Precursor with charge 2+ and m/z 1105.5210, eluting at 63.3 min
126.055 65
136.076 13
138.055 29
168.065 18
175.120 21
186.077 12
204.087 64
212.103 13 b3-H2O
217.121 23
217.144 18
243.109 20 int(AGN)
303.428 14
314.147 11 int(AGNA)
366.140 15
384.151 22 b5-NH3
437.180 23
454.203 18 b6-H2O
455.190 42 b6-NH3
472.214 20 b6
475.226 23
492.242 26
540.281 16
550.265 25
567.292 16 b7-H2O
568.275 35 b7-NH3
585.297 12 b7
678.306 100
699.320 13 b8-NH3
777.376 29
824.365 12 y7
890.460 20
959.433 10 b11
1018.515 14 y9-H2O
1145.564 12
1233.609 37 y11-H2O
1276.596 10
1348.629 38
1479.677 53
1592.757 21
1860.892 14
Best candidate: GTAGNALMDGASQLVGENRTM(ox)T, probability 0.60
Measured neutral mass: 2209.027 Da

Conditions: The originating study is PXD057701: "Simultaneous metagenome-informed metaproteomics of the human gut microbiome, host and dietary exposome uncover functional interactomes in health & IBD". The study covers Homo sapiens and Mus musculus. Digestion: trypsin. The data were collected using HCD fragmentation.